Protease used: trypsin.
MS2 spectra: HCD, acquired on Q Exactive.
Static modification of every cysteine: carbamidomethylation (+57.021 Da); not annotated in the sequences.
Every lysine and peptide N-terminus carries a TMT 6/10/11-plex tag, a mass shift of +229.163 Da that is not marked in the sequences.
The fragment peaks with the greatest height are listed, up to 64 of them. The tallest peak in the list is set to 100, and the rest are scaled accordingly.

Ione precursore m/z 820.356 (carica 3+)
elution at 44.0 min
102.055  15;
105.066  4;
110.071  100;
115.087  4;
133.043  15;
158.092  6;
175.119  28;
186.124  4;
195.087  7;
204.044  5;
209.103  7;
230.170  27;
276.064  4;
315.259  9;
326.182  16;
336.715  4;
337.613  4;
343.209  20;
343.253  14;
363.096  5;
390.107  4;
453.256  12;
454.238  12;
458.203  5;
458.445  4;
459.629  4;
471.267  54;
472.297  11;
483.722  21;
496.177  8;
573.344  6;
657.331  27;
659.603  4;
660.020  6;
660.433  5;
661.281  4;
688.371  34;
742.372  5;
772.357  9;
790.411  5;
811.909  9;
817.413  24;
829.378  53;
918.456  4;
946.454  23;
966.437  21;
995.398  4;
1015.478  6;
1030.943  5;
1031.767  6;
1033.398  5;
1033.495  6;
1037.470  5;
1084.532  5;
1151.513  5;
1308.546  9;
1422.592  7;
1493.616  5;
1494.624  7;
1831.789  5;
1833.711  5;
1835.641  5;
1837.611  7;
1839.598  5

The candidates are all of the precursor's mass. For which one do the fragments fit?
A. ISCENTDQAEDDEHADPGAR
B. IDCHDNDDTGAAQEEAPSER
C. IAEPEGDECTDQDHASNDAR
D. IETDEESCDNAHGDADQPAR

D = IETDEESCDNAHGDADQPAR. Matched b and y ion counts: 2 for A, 2 for B, 2 for C and 20 for D.

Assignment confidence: 0.99
What each peak is:
  102.055 imm E
  110.071 imm H
  133.043 imm C(cam)
  158.092 y1-NH3
  175.119 y1
  195.087 internal HG
  209.103 internal AH
  230.170 whole tag
  276.064 internal CD
  315.259 a1
  326.182 y3-NH3
  343.209 y3
  343.253 b1
  363.096 internal SCD
  390.107 internal CDN
  453.256 y4-H2O
  454.238 y4-NH3
  471.267 y4
  472.297 b2
  483.722 y9++
  573.344 b3
  657.331 y6
  688.371 b4
  772.357 y7
  817.413 b5
  829.378 y8
  918.456 a6
  946.454 b6
  966.437 y9
  1015.478 b7-H2O
  1033.495 b7
  1037.470 y10
  1151.513 y11
  1308.546 b9
  1422.592 b10
  1493.616 b11
  1494.624 b11 M+1